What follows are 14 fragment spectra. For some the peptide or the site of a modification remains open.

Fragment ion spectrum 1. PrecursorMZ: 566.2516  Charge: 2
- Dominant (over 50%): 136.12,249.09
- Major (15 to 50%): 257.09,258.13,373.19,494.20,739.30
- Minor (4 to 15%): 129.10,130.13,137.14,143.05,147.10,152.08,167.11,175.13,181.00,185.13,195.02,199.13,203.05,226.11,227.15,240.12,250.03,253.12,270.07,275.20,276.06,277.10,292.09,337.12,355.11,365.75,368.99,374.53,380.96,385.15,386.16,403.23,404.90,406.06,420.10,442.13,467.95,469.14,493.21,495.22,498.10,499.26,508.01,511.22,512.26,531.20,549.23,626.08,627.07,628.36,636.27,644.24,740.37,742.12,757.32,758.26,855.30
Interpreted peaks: {"a2": 249.09, "y3": 373.19, "y2-H2O": 258.13, "y7": 855.30, "b2": 277.10, "y1": 147.10, "y1-H2O": 129.10, "y4-H3PO4": 442.13, "y5": 627.07, "y3-H2O": 355.11, "y7-H3PO4": 757.32, "y6-H3PO4": 644.24}
What it could be:
* YILDSS(+79.97)PEK 90%
* YILDS(+79.97)SPEK 10%
Too few site-determining ions to place the modification firmly.
PTMs: phosphorylation on S6
Theoretical neutral mass: 1130.4897 Da
Protein: SH2 domain-containing protein 3C (Sh2d3c, Q9QZS8)
Residues whose order the peaks leave open: Y1-I2, L3-D4, S5-S6, P7-E8

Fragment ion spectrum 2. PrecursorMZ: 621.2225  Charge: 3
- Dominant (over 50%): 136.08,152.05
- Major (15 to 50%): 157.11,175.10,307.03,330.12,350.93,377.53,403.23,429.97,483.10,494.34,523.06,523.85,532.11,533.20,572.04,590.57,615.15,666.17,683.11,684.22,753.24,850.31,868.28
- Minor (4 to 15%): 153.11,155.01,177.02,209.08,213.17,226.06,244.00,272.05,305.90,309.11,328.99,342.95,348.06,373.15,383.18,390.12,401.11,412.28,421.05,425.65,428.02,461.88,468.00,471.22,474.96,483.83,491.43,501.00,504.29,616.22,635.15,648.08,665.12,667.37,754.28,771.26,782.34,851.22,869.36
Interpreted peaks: {"y5": 615.15, "y3": 403.23, "y1": 175.10, "y6-H3PO4": 684.22, "b2-H3PO4 or y1-H2O": 157.11, "b3-H3PO4 or y2-H2O": 272.05, "y7-H3PO4 or a7": 771.26, "y5 iso1": 616.22, "y8(2+)": 483.83, "b4-H3PO4": 401.11, "y6": 782.34}
What it could be:
* SS(+79.97)DEENGPPSS(+79.97)PDLDR 60%
* S(+79.97)SDEENGPPSS(+79.97)PDLDR 35%
Too few site-determining ions to place the modification firmly.
Protein: Proline-rich AKT1 substrate 1 (Akt1s1, Q9D1F4)

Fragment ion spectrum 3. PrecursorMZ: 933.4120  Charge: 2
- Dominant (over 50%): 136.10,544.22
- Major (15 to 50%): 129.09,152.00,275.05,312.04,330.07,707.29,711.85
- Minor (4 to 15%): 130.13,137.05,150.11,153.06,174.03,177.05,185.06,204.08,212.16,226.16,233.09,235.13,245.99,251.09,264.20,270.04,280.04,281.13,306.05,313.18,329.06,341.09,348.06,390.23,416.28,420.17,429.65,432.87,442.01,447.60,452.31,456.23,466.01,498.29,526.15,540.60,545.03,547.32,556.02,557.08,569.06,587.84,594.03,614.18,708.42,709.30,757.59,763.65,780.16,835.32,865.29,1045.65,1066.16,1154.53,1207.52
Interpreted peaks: {"immonium Y": 136.10, "y6": 544.22, "y7": 707.29, "y3": 275.05, "y1-H2O": 129.09, "y6 iso1": 545.03, "y2": 204.08, "y6-H2O": 526.15, "b2-H2O": 212.16, "y4": 390.23, "b9-H3PO4(2+)": 452.31, "y12": 1154.53, "y7 iso1": 708.42, "b6-H3PO4": 614.18, "y9": 865.29}
What it could be:
* KTS(+79.97)LSDSTTSAYPGDAGK 55%
* KT(+79.97)SLSDSTTSAYPGDAGK 25%
* KTSLS(+79.97)DSTTSAYPGDAGK 15%
Too few site-determining ions to place the modification firmly.
Protein: Rab3 GTPase-activating protein catalytic subunit (Rab3gap1, Q80UJ7)

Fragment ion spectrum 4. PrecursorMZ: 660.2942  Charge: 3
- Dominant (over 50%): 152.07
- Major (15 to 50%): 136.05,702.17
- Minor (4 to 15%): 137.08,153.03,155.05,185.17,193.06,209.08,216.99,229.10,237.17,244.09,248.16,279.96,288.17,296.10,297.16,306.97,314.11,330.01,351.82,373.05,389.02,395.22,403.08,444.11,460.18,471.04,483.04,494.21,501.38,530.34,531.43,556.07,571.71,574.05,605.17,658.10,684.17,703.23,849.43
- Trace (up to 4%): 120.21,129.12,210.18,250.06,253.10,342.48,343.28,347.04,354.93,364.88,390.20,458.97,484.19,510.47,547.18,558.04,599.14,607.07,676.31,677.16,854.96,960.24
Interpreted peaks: {"immonium Y": 136.05, "y6": 702.17, "y6 iso1": 703.23, "b3-H3PO4": 297.16, "y6(2+)": 351.82, "y3": 389.02, "y7": 849.43, "b4-H3PO4": 460.18, "y5": 605.17, "b4": 558.04}
What it could be:
* S(+79.97)INYSELDQFPSELEK 95%
PTMs: phosphorylation on S1
Theoretical neutral mass: 1977.8609 Da
Protein: Lymphocyte-specific helicase (Hells, Q60848)
Residues whose order the peaks leave open: S1-Y4, S5-Q9, S12-E13, L14-K16

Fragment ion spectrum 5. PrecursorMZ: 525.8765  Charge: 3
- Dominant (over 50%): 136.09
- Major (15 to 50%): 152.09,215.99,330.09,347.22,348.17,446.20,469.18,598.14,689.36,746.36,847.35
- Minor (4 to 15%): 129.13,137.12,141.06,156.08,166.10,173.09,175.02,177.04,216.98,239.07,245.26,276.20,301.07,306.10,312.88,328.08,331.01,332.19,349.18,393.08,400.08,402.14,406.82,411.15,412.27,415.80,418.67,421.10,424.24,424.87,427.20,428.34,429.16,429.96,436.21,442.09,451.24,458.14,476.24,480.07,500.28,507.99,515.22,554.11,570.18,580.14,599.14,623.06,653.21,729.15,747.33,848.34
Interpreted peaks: {"y6": 746.36, "y3": 347.22, "y4": 446.20, "y7": 847.35, "b5": 598.14, "b4": 469.18, "y3-NH3": 330.09, "y5": 689.36, "b6": 729.15, "y2": 276.20, "y6 iso1": 747.33, "b7-H2O(2+)": 406.82, "y1": 175.02, "b2": 239.07, "a5": 570.18, "y7 iso1": 848.34, "b5 iso1": 599.14, "b5-H2O": 580.14, "y7(2+)": 424.24}
What it could be:
* HTDDEMTGY(+79.97)VATR 98%
PTMs: phosphorylation on Y9
Theoretical neutral mass: 1574.6072 Da
Protein: Mitogen-activated protein kinase 14 (Mapk14, P47811)
Residues whose order the peaks leave open: H1-T2

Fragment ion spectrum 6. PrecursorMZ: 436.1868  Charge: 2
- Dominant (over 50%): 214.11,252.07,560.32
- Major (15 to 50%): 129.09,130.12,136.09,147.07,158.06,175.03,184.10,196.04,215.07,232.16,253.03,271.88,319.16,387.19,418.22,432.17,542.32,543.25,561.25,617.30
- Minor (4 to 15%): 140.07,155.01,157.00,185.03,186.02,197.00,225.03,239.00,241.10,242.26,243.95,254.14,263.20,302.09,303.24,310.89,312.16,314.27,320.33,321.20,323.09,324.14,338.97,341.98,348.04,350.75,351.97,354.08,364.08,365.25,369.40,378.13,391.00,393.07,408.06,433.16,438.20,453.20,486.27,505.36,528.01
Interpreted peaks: {"y2-H2O or b3-H3PO4": 214.11, "y5": 560.32, "y4": 432.17, "y3": 319.16, "y1": 175.03, "prec-H3PO4(2+)": 387.19, "b6-H3PO4 or y5-H2O": 542.32, "y5 iso1": 561.25, "y6": 617.30, "y1-NH3": 158.06, "y2": 232.16, "y4 iso1": 433.16, "b2-H3PO4": 157.00, "y3-NH3": 302.09, "a1": 140.07}
What it could be:
* S(+79.97)SGQLSGR 55%
* SS(+79.97)GQLSGR 45%
Too few site-determining ions to place the modification firmly.
Protein: NHS-like protein 3 (Nhsl3, A2A7S8)

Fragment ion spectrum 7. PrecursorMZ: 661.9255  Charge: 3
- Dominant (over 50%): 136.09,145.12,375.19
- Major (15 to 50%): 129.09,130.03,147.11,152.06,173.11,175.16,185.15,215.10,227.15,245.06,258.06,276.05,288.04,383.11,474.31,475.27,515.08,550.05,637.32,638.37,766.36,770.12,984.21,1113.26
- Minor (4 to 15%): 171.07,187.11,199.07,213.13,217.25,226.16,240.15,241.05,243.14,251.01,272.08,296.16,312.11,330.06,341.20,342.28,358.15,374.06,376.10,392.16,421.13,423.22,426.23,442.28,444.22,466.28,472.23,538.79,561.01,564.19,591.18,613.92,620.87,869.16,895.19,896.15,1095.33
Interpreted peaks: {"immonium Y": 136.09, "y3": 375.19, "a2": 145.12, "y1": 147.11, "y5": 637.32, "y1-H2O": 129.09, "y2": 276.05, "b2": 173.11, "b3": 288.04, "y4": 474.31, "y6": 766.36, "y5 iso1": 638.37, "b5-H3PO4": 444.22, "y3-NH3": 358.15, "b8(2+)": 423.22, "y3 iso1": 376.10}
What it could be:
* TADS(+79.97)SSSEDEEEYVVEK 25%
* TADSSS(+79.97)SEDEEEYVVEK 25%
* TADSS(+79.97)SSEDEEEYVVEK 25%
* TADSSSS(+79.97)EDEEEYVVEK 20%
Too few site-determining ions to place the modification firmly.
Protein: Chromobox protein homolog 5 (Cbx5, Q61686)

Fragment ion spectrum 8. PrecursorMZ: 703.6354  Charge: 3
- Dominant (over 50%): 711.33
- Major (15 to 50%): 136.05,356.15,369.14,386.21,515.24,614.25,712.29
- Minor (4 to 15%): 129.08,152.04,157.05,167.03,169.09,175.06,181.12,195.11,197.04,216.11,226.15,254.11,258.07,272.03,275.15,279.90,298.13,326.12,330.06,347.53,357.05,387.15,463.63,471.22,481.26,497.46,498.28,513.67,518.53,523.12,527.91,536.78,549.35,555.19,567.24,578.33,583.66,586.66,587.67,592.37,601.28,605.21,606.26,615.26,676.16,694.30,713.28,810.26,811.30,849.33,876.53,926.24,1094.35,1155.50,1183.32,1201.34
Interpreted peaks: {"y6": 711.33, "y6 iso1": 712.29, "y3": 386.21, "y4": 515.24, "y6(2+)": 356.15, "y3-NH3": 369.14, "immonium Y": 136.05, "y5": 614.25, "b11-H3PO4(2+)": 601.28, "y1": 175.06, "b2-H3PO4 or y1-H2O": 157.05, "y6-NH3 or b7-H3PO4": 694.30, "b10-H3PO4(2+)": 536.78, "y5 iso1": 615.26, "y7": 810.26, "y3 iso1": 387.15, "b7-H3PO4(2+)": 347.53, "y4(2+)": 258.07, "b3-H3PO4": 254.11, "b11-H3PO4": 1201.34}
What it could be:
* SS(+79.97)PSTDHYSQEVPVEPNR 60%
* SSPSTDHYS(+79.97)QEVPVEPNR 25%
* S(+79.97)SPSTDHYSQEVPVEPNR 10%
Too few site-determining ions to place the modification firmly.
Protein: Protein Shroom2 (Shroom2, A2ALU4)

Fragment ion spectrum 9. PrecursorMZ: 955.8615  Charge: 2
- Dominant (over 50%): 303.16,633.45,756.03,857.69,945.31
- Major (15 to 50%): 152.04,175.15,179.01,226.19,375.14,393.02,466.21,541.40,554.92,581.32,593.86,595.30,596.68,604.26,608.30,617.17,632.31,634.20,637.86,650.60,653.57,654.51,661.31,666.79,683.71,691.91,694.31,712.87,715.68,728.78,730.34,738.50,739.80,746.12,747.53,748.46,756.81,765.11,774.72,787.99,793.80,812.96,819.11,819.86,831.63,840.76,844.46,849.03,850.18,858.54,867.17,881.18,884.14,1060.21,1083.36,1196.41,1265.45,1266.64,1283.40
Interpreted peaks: {"y2": 303.16, "y8": 945.31, "y11-H3PO4(2+)": 633.45, "b14-H3PO4(2+)": 756.03, "y13-H3PO4(2+)": 730.34, "y1": 175.15, "b6-H3PO4": 617.17, "y6": 746.12, "y11-H3PO4": 1265.45, "y5": 632.31, "y10": 1196.41, "b4-H3PO4": 393.02}
What it could be:
* S(+79.97)VSHGS(+79.97)NHAQNAEEQR 60%
* SVS(+79.97)HGS(+79.97)NHAQNAEEQR 25%
* S(+79.97)VS(+79.97)HGSNHAQNAEEQR 15%
Too few site-determining ions to place the modification firmly.
Protein: Protein PRRC2C (Prrc2c, Q3TLH4)

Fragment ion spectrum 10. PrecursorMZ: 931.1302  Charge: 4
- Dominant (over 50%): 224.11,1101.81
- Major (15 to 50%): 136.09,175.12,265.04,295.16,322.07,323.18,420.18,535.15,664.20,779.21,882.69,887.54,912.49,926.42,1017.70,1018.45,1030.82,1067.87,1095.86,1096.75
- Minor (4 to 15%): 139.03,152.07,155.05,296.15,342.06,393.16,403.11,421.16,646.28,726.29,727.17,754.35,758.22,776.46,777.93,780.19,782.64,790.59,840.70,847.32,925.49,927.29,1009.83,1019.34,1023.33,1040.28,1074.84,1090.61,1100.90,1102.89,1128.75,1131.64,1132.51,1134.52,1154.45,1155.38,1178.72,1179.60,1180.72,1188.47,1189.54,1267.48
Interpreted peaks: {"b3-H3PO4": 224.11, "y3": 420.18, "y5": 664.20, "y6": 779.21, "y25(3+) or b27-H3PO4(3+)": 1030.82, "b4-H3PO4": 323.18, "b2": 265.04, "y1": 175.12, "b16-H3PO4(2+)": 887.54, "y4 or b6-H3PO4": 535.15, "b3": 322.07, "y9": 1154.45, "y8": 1040.28, "a4": 393.16, "y6 iso1": 780.19, "y10": 1267.48, "b4-H2O or y3-NH3": 403.11, "y5-H2O": 646.28, "y9 iso1": 1155.38, "y8-NH3": 1023.33}
What it could be:
* S(+79.97)PGVPDAEDDDERRHDELPEDINNFDEDMNR 99%
PTMs: phosphorylation on S1
Theoretical neutral mass: 3720.4908 Da
Protein: Retrotransposon-derived protein PEG10 (Peg10, Q7TN75)
Residues whose order the peaks leave open: S1-P2, V4-D21, N24-F25, E27-D28, M29-N30

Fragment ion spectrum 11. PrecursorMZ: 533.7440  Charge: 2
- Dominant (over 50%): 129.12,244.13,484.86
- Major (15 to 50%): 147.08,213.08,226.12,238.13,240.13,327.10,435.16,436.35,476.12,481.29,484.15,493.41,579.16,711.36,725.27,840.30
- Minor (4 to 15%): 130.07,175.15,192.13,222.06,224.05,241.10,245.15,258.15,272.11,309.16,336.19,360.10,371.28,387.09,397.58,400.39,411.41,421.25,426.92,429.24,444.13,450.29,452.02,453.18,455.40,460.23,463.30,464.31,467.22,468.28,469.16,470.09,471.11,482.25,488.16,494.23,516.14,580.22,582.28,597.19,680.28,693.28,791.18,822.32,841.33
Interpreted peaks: nothing assigned
What it could be: unknown

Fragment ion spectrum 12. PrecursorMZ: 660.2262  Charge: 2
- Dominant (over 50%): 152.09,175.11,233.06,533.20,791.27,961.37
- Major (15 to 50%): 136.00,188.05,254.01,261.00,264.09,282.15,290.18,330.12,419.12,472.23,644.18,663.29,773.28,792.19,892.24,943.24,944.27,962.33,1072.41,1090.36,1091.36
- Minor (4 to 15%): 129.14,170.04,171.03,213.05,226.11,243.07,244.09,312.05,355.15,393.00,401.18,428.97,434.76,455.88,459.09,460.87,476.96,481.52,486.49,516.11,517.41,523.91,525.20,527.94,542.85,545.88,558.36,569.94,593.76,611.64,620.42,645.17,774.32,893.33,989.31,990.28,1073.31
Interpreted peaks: {"y8-H3PO4": 961.37, "a2": 233.06, "y1": 175.11, "y6": 791.27, "y4": 533.20, "y9-H3PO4": 1090.36, "y2": 290.18, "y7": 892.24, "b2": 261.00, "y8-H3PO4 iso1": 962.33, "y9-H3PO4 iso1": 1091.36, "y6 iso1": 792.19, "y6-H2O": 773.28, "y5-H2O": 644.18, "b3-H3PO4": 330.12, "y3": 419.12, "y7 iso1": 893.33, "y6-H2O iso1": 774.32, "y9-H3PO4(2+)": 545.88, "b2-H2O": 243.07, "y3-H2O": 401.18, "y4-NH3": 516.11}
What it could be:
* MES(+79.97)TEENEDR 95%
PTMs: phosphorylation on S3
Theoretical neutral mass: 1318.4384 Da
Protein: Protein PML (Pml, Q60953)
Residues whose order the peaks leave open: M1-E2

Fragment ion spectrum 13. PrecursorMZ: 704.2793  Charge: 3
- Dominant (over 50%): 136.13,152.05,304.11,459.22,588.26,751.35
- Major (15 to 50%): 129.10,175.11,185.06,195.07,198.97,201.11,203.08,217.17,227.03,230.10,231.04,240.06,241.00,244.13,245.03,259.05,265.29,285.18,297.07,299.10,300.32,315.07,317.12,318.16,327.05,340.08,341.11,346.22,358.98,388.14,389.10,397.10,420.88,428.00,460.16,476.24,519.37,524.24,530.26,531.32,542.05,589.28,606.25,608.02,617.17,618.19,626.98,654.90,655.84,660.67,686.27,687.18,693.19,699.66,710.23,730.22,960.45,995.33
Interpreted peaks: {"immonium Y": 136.13, "y5": 459.22, "y7": 751.35, "y6": 588.26, "b2": 259.05, "y1": 175.11, "y4": 388.14, "a2": 231.04, "y3": 317.12, "b3-H2O": 340.08, "y5 iso1": 460.16, "b4-H2O": 397.10, "y3-H2O": 299.10, "y5(2+)": 230.10, "y9": 995.33}
What it could be:
* EEVGAGYNS(+79.97)EDEYEAAAAR 65%
* EEVGAGY(+79.97)NSEDEYEAAAAR 25%
Too few site-determining ions to place the modification firmly.
Protein: OTU domain-containing protein 5 (Otud5, Q3U2S4)

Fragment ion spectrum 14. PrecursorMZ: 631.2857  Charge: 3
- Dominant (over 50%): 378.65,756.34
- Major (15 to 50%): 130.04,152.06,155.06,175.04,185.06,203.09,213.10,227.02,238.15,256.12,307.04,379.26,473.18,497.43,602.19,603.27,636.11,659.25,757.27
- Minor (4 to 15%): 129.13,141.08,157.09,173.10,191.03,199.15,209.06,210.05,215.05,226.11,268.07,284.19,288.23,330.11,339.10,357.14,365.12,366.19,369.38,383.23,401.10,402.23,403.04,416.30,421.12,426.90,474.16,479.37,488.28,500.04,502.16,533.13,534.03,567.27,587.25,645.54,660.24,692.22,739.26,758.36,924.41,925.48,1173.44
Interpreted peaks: {"y8": 756.34, "y8(2+)": 378.65, "y8 iso1": 757.27, "y7": 659.25, "y5": 473.18, "y11-H3PO4(2+)": 497.43, "y1": 175.04, "b2-H2O": 185.06, "b6": 603.27, "b2": 203.09, "y6": 602.19, "b3-H2O": 256.12, "y4": 416.30, "y10": 924.41, "y1-H2O": 157.09, "y7 iso1": 660.24, "y7(2+)": 330.11, "y13(2+) or b13(2+)": 645.54, "b5": 488.28, "b10(2+)": 533.13, "b4-H2O": 357.14, "y2-NH3": 215.05, "y8-NH3 or b15(2+)": 739.26, "y5 iso1": 474.16, "y10 iso1": 925.48}
What it could be:
* TTATLDPTS(+79.97)PAPGEGPSGR 95%
PTMs: phosphorylation on S9
Theoretical neutral mass: 1890.8361 Da
Protein: TCF3 fusion partner homolog (Tfpt, Q3U1J1)
Residues whose order the peaks leave open: A3-L5, P7-S9, P16-G18

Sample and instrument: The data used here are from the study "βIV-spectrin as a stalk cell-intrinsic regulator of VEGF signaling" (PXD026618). The sample originates from Mus musculus. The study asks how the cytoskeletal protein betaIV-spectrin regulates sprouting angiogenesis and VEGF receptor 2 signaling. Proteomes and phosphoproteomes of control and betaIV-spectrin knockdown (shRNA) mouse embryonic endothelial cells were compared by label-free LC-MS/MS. Cell lysates in-gel digested with trypsin or in-solution digested with sequential TiO2/Fe-NTA phosphopeptide enrichment (n=3 per group); nanoLC-ESI-MS/MS positive mode on Orbitrap Fusion Lumos; Mascot/Scaffold search, Progenesis label-free quantification. Instrument = Orbitrap Fusion Lumos. Fragment tolerance: 0.5 m/z.